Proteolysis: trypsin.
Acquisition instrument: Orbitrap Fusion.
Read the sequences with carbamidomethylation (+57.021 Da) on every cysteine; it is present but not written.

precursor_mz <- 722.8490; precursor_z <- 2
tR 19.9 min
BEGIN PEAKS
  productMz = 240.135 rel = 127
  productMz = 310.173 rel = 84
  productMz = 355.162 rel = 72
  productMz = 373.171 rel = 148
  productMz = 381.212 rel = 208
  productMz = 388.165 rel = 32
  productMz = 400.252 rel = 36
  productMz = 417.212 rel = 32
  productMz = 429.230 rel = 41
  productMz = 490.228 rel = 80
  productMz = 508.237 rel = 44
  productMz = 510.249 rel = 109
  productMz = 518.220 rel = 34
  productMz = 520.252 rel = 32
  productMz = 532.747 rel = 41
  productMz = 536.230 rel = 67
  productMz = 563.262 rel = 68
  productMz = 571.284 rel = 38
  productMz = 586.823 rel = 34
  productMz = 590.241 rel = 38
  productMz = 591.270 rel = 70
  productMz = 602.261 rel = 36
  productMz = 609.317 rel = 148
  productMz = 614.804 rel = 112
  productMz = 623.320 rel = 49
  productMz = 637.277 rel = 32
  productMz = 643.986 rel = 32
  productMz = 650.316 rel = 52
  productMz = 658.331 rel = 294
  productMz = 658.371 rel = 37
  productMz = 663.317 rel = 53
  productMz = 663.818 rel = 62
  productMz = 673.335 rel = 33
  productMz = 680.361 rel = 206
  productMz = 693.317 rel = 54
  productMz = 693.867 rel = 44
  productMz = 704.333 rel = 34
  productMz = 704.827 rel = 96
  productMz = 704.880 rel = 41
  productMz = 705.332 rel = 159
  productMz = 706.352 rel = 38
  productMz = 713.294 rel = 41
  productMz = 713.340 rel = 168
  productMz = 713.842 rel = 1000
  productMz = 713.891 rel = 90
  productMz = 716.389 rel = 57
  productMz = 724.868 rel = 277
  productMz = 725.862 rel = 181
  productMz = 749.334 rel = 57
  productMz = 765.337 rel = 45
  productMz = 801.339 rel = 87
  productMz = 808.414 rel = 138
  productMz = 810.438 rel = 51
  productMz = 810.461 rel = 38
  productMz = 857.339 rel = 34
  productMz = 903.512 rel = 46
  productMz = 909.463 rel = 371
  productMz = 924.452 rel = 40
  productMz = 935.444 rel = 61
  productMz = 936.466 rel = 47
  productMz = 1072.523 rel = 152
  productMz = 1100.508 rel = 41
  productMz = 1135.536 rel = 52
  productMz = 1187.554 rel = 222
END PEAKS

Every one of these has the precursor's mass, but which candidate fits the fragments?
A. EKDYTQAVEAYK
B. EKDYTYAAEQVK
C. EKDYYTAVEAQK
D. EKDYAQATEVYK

Option: A; peptide: EKDYTQAVEAYK. The number of matched b and y ions is 17 for A, 8 for B, 6 for C and 8 for D.

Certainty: confident, 99%
Identified fragments:
precursor-18(2+)	713.842
y8	909.463
y11(2+)	658.331
y10	1187.554
y3	381.212
y6	680.361
y9	1072.523
b3	373.171
y5	609.317
y7	808.414
b2-18	240.135
y4	510.249
y2	310.173
b3-18	355.162
b4	536.230
b8	935.444
b10	1135.536
b6	765.337
a4	508.237
b9(2+)	532.747
b4-18	518.220
b5	637.277